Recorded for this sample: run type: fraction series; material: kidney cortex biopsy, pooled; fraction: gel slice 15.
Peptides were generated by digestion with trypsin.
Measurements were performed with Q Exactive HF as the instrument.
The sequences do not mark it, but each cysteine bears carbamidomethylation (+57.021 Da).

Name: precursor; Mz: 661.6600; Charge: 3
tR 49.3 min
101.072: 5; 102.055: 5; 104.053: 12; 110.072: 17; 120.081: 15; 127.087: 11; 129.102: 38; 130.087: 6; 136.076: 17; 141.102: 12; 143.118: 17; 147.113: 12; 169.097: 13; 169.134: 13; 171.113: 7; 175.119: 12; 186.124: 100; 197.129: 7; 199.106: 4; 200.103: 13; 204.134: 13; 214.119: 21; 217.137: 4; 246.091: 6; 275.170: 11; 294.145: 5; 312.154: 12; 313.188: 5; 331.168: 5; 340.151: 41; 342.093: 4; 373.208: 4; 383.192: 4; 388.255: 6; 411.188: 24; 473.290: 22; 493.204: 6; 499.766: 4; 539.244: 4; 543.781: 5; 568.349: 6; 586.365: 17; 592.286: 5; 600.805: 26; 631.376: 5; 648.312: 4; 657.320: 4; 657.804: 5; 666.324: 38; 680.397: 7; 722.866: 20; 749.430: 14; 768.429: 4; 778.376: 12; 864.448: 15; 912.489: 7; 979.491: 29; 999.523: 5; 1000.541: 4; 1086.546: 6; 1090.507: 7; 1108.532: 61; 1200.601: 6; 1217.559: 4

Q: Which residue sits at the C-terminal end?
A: The residue is lysine (K).

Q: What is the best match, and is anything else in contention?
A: [Gln->pyro-Glu]-QDLAQLMNSSGSHKDLAGK
Probability correct: 0.99

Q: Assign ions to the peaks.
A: y1 +K at 147.113; y2 +G at 204.134; y3 +A at 275.170; y4 +L at 388.255; y6 +KD at 631.376; y7 +H at 768.429; y9 +GS at 912.489; y10 +S at 999.523; y11 +S at 1086.546; y11²⁺ at 543.781; y12 +N at 1200.601; y12²⁺ at 600.805; y13²⁺ +M at 666.324; y14²⁺ +L at 722.866; b3 +[Gln->pyro-Glu]-QDL at 340.151; b4 +A at 411.188; b5 +Q at 539.244; y1-H2O at 129.102; y1-NH3 at 130.087; y2-H2O at 186.124; y12-NH3²⁺ at 592.286; y13-H2O²⁺ at 657.320; y13-NH3²⁺ at 657.804; y15-NH3²⁺ at 778.376; a3 at 312.154; a4 at 383.192; int. LAQ at 313.188; immonium Q at 101.072; immonium M at 104.053; immonium H at 110.072

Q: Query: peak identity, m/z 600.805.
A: m/z 600.805 is assigned as y12²⁺, that is, the last 12 residues (NSSGSHKDLAGK), charge 2+.

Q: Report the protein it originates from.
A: COP9 signalosome complex subunit 4 (COPS4, Q9BT78), residues 7 to 25.

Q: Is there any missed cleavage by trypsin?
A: n = 1; after K14.

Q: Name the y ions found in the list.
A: y1, y2, y3, y4, y6, y7, y9, y10, y11, y12, y13 and y14.